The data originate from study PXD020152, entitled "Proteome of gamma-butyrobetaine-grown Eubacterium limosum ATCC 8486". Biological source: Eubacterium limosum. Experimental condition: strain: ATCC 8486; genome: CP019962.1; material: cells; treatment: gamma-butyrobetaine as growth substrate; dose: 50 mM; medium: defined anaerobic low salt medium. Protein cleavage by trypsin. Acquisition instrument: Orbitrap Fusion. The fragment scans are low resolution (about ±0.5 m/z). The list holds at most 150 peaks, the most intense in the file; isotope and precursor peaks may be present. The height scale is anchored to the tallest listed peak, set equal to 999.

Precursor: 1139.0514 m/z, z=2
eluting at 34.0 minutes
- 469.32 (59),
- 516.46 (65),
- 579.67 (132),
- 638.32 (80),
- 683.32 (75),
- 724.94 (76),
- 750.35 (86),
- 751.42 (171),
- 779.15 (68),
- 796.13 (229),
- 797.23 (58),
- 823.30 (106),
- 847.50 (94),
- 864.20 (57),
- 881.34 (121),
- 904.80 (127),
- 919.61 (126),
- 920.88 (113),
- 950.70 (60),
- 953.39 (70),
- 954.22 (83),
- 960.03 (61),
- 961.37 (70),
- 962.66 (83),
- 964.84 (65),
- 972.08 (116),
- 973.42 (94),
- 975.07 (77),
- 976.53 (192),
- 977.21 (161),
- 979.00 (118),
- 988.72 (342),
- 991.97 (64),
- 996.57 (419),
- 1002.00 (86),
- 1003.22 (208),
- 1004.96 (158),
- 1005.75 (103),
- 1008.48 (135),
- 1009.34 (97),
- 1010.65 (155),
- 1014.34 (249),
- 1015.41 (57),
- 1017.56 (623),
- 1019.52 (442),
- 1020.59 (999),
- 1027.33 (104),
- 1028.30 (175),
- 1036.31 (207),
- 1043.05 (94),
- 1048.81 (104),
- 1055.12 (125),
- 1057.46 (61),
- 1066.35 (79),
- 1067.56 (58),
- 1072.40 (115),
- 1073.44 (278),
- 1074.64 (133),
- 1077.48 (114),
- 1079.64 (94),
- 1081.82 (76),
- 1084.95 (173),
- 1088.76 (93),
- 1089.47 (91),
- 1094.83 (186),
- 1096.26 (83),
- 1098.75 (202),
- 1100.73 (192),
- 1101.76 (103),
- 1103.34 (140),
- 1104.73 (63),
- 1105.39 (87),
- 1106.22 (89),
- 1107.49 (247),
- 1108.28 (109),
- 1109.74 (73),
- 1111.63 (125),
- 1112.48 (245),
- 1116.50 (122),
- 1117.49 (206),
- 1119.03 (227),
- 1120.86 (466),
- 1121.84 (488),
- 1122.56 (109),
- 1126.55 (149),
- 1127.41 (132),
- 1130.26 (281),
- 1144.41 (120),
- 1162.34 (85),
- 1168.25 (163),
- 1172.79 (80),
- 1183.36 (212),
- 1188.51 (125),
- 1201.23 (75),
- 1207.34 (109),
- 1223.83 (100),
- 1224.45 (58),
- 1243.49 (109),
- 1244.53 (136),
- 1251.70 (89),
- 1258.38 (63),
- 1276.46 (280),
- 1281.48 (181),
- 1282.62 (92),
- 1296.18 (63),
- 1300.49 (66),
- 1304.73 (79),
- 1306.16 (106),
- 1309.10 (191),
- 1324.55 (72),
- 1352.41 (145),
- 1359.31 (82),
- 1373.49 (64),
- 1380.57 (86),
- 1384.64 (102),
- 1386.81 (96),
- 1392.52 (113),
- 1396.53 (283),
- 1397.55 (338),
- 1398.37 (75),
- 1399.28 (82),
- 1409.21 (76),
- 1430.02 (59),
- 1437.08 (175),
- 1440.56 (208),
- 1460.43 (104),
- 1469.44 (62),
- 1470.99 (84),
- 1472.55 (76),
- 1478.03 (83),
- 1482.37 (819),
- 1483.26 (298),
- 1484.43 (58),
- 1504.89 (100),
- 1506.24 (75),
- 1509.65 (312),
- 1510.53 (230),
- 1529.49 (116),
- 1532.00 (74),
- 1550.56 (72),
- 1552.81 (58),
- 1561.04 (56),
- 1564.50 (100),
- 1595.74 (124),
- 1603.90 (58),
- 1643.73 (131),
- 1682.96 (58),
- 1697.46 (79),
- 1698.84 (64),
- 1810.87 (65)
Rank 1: QNIIEGILN(deam)GSEDQADTLM(ox)AK
Probability correct: 75%
Alternative assignments: something unlisted (prob. 25%)
Peaks accounted for:
469.32 b4
638.32 b6-NH3
750.35 b7-H2O
751.42 b7-NH3
881.34 b8
996.57 b9
1008.48 y9
1009.34 y9 13C
1122.56 b11-H2O
1130.26 precursor-H2O++
1224.45 y11
1251.70 b12-H2O
1281.48 y12
1282.62 y12 13C
1384.64 b13
1396.53 y13
1509.65 y14
1510.53 y14 13C
1698.84 b16